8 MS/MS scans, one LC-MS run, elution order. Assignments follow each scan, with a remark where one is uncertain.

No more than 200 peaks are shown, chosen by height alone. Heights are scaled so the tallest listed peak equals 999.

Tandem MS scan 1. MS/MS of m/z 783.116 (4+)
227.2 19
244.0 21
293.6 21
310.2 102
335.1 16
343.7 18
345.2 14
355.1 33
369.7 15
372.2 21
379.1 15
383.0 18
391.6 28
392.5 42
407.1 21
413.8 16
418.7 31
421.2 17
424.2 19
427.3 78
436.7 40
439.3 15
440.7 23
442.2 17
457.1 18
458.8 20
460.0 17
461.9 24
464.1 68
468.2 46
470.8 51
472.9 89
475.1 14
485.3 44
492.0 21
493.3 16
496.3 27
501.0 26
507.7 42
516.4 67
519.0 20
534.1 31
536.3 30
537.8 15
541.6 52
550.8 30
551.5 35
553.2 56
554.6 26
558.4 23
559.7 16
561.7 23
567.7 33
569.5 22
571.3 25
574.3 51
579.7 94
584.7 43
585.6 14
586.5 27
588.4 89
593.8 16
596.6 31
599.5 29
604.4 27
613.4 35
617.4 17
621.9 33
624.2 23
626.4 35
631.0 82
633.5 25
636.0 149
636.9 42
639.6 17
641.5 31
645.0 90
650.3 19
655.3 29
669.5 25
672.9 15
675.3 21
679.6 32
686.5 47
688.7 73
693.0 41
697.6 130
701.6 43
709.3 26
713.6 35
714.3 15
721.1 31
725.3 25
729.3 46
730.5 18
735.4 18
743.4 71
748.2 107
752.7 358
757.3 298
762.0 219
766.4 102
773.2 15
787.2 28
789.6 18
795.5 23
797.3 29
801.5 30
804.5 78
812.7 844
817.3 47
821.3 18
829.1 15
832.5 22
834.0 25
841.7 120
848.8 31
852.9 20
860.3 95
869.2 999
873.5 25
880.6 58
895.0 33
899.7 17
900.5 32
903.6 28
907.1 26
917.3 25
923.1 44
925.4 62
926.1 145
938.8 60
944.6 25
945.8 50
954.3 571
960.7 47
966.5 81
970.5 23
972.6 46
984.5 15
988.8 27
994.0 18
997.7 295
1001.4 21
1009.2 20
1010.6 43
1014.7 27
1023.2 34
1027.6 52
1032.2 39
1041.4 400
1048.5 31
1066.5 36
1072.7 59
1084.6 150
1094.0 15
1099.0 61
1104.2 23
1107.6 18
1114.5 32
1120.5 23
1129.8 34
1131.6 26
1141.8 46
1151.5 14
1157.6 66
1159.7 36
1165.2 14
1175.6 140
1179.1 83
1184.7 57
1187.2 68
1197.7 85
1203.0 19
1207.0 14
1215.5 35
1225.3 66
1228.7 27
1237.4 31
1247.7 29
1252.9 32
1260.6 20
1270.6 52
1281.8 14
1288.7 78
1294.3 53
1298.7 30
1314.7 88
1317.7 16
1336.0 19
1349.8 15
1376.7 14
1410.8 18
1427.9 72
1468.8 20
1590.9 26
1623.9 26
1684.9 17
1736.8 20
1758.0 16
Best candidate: KENITMC(cam)D(cam)SSGIITEERVENGGVNEYK (confidence 25%) / (cam)-KENITMC(cam)DSSGIITEERVENGGVNEYK (confidence 20%) / KENITM(cam)C(cam)DSSGIITEERVENGGVNEYK (confidence 20%) / KE(cam)NITMC(cam)DSSGIITEERVENGGVNEYK (confidence 5%) / something unlisted (confidence 30%)
Peak labels (best match): y2 (310.2) | b3 (372.2) | b4 (485.3) | y4 (553.2) | y15+++ (579.7) | b12++ or y12++ (697.6) | y6 (709.3) | y13-H2O++ (752.7) | y13++ (762.0) | y7 (766.4) | y14++ (812.7) | y15++ or b15++ (869.2) | y17++ (954.3) | y18++ (997.7) | y19++ (1041.4) | y14 (1623.9)

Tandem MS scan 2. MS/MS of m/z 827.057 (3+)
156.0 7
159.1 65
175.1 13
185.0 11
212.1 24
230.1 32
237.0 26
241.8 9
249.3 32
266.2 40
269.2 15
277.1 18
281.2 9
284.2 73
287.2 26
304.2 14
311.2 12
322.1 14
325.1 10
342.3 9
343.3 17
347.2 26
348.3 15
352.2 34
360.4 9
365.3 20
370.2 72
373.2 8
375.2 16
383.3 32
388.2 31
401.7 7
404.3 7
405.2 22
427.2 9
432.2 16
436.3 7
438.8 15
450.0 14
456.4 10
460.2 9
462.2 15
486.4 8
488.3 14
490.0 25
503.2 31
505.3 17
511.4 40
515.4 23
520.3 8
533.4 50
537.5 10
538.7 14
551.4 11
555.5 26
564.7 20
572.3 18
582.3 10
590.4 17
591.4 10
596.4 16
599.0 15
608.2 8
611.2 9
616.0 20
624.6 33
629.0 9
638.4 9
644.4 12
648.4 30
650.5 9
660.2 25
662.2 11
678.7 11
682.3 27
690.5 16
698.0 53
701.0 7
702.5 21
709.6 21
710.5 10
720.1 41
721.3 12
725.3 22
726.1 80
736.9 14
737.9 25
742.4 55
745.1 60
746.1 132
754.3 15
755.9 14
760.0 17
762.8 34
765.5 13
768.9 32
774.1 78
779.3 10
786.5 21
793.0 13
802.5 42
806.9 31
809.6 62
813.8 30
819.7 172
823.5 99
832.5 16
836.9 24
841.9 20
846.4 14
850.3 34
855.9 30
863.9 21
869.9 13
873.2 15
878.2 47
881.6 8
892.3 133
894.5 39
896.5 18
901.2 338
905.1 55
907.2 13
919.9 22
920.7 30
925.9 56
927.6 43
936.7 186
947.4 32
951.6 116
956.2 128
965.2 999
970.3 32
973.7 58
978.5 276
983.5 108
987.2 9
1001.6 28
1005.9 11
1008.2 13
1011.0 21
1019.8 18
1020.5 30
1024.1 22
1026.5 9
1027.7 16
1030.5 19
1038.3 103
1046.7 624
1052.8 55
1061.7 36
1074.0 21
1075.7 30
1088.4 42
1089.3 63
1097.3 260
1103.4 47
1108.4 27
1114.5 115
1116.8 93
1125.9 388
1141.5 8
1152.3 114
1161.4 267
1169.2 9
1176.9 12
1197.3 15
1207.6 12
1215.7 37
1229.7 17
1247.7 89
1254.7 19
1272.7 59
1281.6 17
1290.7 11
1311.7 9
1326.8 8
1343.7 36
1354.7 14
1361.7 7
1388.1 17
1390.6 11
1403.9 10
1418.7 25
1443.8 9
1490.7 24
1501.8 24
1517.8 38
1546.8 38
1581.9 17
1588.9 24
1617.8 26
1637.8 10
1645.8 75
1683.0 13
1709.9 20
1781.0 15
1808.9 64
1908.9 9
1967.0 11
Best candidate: SAAGTYGAYFSRPGN(deam)GIC(cam)HQVHK (confidence 95%)
Peak labels: b2 (159.1) | b3-H2O (212.1) | b3 (230.1) | y2-H2O (266.2) | y2 (284.2) | b4 (287.2) | b5-H2O (370.2) | y3 (383.3) | b5 (388.2) | y4 (511.4) | b6-H2O (533.4) | y11++ (624.6) | y5 (648.4) | y12++ (702.5) | y13++ (746.1) | y14++ (819.7) | y15-H2O++ or y15-NH3++ (892.3) | y15++ (901.2) | y16++ (936.7) | y17-H2O++ (956.2) | y17++ (965.2) | y8 (978.5) | y18++ (1046.7) | y19++ (1097.3) | y20-H2O++ (1116.8) | y20++ (1125.9) | y21-H2O++ (1152.3) | y21++ (1161.4) | y11 (1247.7) | y13 (1490.7) | b15 (1501.8)

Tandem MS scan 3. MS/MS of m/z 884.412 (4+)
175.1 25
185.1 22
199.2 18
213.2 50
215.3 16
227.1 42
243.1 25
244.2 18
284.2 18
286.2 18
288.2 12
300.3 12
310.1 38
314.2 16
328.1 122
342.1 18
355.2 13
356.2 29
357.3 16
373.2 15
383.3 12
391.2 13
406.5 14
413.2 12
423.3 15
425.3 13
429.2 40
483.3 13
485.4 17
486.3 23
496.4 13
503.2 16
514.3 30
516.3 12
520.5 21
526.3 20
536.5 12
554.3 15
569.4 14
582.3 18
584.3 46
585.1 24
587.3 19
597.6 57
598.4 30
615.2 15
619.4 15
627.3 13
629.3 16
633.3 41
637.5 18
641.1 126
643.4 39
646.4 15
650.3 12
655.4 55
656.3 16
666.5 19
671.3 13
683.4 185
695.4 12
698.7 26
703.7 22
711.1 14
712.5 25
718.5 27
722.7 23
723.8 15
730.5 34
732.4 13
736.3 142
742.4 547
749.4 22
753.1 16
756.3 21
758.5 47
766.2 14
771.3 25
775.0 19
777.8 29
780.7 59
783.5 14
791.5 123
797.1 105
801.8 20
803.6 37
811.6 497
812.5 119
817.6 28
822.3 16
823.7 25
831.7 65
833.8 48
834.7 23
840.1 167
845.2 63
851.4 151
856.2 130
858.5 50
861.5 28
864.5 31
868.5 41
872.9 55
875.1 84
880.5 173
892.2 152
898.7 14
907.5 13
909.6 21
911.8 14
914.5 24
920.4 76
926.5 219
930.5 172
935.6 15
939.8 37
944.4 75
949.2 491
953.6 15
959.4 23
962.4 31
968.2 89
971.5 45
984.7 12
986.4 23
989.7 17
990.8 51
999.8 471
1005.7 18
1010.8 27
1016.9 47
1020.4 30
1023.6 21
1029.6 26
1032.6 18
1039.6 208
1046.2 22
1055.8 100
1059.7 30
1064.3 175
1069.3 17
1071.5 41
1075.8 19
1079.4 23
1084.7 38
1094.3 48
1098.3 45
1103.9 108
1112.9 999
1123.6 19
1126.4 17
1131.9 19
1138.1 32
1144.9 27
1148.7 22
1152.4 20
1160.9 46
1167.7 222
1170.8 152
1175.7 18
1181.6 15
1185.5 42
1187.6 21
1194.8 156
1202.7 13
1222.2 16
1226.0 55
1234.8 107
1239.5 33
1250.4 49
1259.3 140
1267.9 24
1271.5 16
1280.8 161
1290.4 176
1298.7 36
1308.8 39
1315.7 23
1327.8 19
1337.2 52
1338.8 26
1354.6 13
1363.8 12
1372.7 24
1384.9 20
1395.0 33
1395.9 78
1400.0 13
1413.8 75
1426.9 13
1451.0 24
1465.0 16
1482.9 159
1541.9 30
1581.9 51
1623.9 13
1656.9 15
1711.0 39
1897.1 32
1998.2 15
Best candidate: IENEM(ox)LDGVEGGYTIHHPTDDQTTVFEASRR as its M+1 isotope (confidence 99%)
Peak labels: y1 (175.1) | b2 (243.1) | b4 (486.3) | b5 (633.3) | b20+++ (742.4) | y21+++ (797.1) | y14++ (811.6) | y22+++ (840.1) | b7 (861.5) | y7 (864.5) | y15++ (880.5) | y24+++ (892.2) | y25+++ (930.5) | y16++ (949.2) | y26+++ (968.2) | b28+++ (1039.6) | b19++ or y18++ (1055.8) | b20-H2O++ (1103.9) | b20++ (1112.9) | b21++ (1170.8) | y21++ or y10 (1194.8) | b22++ (1234.8) | y22++ (1259.3) | y23++ (1308.8) | y24++ (1337.2) | y30++ (1711.0)

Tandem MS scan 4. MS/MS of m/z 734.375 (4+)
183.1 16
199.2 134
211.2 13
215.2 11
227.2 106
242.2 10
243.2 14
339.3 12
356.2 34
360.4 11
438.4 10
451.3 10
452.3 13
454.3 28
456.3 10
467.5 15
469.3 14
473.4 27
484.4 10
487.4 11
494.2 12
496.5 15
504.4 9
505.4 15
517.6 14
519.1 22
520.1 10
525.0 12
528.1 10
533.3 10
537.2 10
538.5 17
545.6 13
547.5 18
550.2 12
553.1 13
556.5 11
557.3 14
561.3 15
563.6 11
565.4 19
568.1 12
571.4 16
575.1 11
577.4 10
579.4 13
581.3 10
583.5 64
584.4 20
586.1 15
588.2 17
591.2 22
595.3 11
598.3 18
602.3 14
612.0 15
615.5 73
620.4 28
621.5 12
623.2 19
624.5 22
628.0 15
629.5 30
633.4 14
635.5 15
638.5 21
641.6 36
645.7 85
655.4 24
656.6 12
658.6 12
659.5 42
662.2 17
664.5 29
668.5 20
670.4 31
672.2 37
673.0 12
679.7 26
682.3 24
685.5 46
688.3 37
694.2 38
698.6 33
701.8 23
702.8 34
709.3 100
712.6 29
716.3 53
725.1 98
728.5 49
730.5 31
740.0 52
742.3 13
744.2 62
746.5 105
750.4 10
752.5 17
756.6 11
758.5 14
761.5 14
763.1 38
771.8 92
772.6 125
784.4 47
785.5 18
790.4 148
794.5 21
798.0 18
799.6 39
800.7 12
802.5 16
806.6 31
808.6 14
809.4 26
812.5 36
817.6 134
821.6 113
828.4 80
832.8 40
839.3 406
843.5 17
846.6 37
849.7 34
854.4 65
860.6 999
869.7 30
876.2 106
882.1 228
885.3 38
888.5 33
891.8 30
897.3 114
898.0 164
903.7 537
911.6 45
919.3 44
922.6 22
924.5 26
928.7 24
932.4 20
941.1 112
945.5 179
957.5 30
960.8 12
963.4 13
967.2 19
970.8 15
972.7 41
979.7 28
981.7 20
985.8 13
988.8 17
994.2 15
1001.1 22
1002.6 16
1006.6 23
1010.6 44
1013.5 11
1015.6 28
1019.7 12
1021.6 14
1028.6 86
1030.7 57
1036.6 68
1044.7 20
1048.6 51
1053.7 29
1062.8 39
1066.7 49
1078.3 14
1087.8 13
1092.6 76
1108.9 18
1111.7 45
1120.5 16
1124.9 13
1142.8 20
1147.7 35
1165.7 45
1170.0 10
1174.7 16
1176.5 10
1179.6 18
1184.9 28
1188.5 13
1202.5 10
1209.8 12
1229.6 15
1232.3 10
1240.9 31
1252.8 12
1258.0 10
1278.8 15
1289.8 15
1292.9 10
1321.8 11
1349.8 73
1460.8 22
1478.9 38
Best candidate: LLEPIQDVRIDVPSEHM(ox)GAASGEIQGR as its M+1 isotope (confidence 98%)
Peak labels: a2 (199.2) | b2 (227.2) | b3 (356.2) | y6 (659.5) | y20+++ (709.3) | y7-H2O (728.5) | y7 (746.5) | y15++ (771.8) | y22+++ (790.4) | b7 (809.4) | y8 (817.6) | y16++ (821.6) | y9 (888.5) | y25-H2O+++ (897.3) | y26+++ (941.1) | y10 (945.5) | y11 (1092.6) | y22++ (1184.9)

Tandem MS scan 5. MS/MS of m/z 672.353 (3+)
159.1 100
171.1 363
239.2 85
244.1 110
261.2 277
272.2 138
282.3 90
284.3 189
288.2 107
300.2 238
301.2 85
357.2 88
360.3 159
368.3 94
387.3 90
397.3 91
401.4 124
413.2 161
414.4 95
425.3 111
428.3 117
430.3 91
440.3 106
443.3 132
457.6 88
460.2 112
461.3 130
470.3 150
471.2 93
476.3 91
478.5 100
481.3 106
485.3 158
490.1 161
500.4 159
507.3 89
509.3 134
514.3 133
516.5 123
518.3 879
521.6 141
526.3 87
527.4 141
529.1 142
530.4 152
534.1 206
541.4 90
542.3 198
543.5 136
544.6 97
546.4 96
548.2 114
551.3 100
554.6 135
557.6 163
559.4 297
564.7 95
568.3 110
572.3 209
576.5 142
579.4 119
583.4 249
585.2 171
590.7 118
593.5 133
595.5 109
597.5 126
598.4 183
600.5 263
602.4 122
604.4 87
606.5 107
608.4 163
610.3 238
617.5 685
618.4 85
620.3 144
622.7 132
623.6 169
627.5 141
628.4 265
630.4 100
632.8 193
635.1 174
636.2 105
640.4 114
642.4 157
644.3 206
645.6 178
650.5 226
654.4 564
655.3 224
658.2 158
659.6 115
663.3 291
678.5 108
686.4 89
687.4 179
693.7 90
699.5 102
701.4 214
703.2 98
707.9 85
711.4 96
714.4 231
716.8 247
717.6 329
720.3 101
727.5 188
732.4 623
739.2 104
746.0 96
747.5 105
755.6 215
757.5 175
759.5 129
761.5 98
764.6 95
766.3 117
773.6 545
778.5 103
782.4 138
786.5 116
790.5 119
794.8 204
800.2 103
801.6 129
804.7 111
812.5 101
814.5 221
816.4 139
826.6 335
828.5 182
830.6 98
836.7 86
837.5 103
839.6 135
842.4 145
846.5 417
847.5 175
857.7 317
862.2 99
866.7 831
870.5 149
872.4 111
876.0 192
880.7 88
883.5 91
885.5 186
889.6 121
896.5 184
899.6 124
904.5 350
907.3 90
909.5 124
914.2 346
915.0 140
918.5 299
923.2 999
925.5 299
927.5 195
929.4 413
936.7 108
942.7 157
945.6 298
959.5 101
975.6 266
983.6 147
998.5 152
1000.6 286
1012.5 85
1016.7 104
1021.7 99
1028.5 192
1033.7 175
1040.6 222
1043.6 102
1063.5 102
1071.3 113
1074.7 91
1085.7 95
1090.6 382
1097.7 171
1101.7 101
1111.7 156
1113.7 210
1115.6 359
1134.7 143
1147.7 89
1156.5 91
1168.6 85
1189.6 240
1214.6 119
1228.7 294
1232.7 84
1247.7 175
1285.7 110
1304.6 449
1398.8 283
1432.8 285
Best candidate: AVLWLKDVDAD(cam)DVGTVGGK (confidence 50%) / AVLWLKDVD(cam)ADDVGTVGGK (confidence 25%) / something unlisted (confidence 25%)
Peak labels (best match): imm. W (159.1) | b2 (171.1) | y3 (261.2) | b3 (284.3) | y4 (360.3) | y5 (461.3) | b4 (470.3) | y6 (518.3) | b5 (583.4) | y12++ (595.5) | y7 (617.5) | y7 isotope (618.4) | b11++ (642.4) | b6 (711.4) | y8-H2O (714.4) | y8 (732.4) | y15++ (773.6) | b7 (826.6) | b15++ (828.5) | y16++ (866.7) | y9 (904.5) | y17-H2O++ (914.2) | y17++ (923.2) | b8 (925.5) | y10 (975.6) | b9 (1040.6) | y11 (1090.6) | b10 (1111.7) | y12 (1189.6) | y13 (1304.6) | b12 (1398.8) | y14 (1432.8)

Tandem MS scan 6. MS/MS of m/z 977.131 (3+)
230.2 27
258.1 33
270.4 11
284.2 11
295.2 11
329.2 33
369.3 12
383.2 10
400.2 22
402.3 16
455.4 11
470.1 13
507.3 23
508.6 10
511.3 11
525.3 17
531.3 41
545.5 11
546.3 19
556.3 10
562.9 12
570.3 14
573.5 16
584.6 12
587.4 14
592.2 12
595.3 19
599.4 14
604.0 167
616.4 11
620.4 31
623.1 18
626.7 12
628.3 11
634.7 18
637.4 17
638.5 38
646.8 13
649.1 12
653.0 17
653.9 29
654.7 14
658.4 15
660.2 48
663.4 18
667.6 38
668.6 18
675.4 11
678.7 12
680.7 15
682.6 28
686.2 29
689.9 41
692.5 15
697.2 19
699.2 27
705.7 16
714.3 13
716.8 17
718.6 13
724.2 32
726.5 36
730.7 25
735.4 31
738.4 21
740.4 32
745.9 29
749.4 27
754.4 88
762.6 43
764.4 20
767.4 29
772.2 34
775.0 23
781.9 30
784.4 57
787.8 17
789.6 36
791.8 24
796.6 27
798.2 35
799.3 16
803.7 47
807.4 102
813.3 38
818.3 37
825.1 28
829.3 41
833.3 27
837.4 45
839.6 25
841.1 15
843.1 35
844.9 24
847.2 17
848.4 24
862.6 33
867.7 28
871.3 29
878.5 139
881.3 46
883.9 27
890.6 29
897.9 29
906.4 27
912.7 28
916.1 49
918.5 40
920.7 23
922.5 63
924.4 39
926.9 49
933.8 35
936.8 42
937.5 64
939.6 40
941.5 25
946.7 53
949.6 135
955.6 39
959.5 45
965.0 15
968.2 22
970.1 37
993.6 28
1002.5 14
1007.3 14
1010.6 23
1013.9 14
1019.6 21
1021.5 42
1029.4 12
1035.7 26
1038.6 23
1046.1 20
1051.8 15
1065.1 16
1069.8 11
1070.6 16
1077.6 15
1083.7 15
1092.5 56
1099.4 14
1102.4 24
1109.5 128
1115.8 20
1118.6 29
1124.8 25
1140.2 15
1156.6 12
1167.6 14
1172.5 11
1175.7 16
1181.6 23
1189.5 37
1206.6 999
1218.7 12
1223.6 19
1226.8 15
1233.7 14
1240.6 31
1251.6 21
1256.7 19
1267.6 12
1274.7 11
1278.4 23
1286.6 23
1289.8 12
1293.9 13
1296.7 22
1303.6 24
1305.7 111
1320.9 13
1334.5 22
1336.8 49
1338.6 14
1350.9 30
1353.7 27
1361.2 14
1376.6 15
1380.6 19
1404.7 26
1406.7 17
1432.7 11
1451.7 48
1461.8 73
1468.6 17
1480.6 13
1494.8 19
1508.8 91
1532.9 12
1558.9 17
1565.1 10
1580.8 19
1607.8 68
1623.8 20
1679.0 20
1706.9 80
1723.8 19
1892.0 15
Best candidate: QTGGPTIFHVADEN(deam)GVVPC(cam)AAFEEAGVR (confidence 95%)
Peak labels: b2 (230.2) | y5 (531.3) | y11++ or b12-H2O++ (604.0) | b15-H2O++ (754.4) | b8-H2O (784.4) | y7 (807.4) | b17++ (862.6) | y8 (878.5) | b9 (939.6) | y9 (949.6) | b10-NH3 (1021.5) | b10 (1038.6) | y10 (1109.5) | y11-NH3 (1189.5) | y11 (1206.6) | y12 (1305.7) | b13 (1353.7) | y13 (1404.7) | y14 (1461.8) | b15-NH3 (1508.8)

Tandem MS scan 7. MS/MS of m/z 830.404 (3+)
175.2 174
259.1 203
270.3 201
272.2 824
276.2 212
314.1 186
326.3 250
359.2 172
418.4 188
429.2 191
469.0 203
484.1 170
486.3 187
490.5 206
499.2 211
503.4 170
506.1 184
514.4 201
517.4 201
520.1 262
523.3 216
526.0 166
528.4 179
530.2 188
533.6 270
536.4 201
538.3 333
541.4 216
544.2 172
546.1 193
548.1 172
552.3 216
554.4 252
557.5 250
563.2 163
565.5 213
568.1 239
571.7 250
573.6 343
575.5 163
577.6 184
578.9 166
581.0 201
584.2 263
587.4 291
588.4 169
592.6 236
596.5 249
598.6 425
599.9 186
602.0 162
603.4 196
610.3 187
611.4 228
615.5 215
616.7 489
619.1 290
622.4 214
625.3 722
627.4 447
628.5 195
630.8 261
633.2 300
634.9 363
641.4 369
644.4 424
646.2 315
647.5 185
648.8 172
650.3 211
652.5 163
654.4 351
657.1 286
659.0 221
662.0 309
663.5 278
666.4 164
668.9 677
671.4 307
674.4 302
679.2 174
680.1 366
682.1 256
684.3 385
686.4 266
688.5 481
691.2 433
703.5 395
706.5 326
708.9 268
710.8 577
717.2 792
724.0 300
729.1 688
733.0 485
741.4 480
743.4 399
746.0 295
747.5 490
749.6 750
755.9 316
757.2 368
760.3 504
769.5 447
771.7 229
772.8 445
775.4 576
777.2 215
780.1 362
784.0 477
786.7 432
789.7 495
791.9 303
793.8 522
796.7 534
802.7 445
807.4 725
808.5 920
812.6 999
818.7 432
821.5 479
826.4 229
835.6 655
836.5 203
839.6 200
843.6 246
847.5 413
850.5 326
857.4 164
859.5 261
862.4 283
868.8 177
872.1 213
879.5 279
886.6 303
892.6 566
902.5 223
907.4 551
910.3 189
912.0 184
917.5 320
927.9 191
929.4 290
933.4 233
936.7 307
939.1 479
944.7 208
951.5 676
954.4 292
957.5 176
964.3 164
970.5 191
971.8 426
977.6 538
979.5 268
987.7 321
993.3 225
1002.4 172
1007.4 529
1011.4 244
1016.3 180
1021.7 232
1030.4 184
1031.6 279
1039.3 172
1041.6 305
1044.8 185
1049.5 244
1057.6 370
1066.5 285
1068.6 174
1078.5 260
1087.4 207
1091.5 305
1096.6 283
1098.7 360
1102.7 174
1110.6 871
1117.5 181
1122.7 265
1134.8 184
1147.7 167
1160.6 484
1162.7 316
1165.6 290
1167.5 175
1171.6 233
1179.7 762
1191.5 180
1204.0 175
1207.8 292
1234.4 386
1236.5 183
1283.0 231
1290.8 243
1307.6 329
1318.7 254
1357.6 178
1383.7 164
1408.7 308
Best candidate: AAGAVLAYAEYTQGDDGPLSYVTR as its M+1 isotope (confidence 90%)
Peak labels: y1 (175.2) | y2 (276.2) | b7-H2O (536.4) | y4 (538.3) | b7 (554.4) | y5 (625.3) | y12++ (654.4) | b14++ (684.3) | b15++ (741.4) | y14++ (786.7) | y7 (835.6) | y7 isotope (836.5) | y16++ (886.6) | y8 (892.6) | b10 (917.5) | y9 (1007.4) | b21++ (1057.6) | y10 (1122.7) | y11 (1179.7) | y12 (1307.6) | y13 (1408.7)

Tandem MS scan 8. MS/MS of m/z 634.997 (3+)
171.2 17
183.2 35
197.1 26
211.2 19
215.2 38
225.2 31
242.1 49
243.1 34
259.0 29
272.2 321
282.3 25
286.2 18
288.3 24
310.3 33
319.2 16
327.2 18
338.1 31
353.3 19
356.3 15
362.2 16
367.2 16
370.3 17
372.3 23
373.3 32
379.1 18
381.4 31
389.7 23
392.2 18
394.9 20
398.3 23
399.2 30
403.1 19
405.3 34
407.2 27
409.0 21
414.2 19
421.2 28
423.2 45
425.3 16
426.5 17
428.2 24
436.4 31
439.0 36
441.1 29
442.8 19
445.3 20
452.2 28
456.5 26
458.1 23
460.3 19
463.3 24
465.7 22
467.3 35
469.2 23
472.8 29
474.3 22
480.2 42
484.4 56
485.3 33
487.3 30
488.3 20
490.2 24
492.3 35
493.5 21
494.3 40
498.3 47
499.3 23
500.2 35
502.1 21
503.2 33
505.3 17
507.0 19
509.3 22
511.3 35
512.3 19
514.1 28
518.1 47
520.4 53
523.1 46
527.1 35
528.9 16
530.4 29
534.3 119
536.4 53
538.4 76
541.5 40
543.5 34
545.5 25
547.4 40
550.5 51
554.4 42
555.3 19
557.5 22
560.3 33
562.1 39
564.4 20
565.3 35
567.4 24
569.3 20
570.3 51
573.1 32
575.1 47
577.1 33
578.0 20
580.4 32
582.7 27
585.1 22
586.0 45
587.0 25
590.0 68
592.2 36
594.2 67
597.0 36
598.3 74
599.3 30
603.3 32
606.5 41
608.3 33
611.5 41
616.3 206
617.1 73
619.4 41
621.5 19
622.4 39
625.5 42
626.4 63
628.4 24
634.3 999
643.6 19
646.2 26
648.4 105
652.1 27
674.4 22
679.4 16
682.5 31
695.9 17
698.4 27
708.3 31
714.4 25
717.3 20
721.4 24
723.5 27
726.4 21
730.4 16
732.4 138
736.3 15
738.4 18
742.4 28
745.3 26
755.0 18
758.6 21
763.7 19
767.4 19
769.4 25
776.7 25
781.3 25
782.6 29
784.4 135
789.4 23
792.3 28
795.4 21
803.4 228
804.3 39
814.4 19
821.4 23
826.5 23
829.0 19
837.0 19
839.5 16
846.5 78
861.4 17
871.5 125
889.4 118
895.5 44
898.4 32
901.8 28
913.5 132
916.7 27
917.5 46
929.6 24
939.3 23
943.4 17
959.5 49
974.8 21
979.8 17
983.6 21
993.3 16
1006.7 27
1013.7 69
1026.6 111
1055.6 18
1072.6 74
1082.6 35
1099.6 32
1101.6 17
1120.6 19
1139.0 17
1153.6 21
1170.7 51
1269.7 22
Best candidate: LQQDYPGSPIAVVFDPR as its M+1 isotope (confidence 99%)
Peak labels: b2-NH3 (225.2) | b2 (242.1) | y2 (272.2) | y4 (534.3) | b10++ (550.5) | b11++ (586.0) | b5 (648.4) | y6-H2O (714.4) | y6 (732.4) | b6 (745.3) | b7-H2O (784.4) | y7 (803.4) | y7 isotope (804.3) | b8 (889.4) | y9 (1013.7) | b10 (1099.6) | b11 (1170.7) | b12 (1269.7)

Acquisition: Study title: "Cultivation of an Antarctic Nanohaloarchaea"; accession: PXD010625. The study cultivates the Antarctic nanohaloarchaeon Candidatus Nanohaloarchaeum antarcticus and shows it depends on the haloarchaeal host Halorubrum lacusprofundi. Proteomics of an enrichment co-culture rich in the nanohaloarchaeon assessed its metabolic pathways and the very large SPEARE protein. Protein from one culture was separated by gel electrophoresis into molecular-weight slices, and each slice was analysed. Proteins were digested with trypsin. Acquired on Orbitrap Fusion Lumos. Fragments were measured at unit resolution, so match them within 0.5 m/z.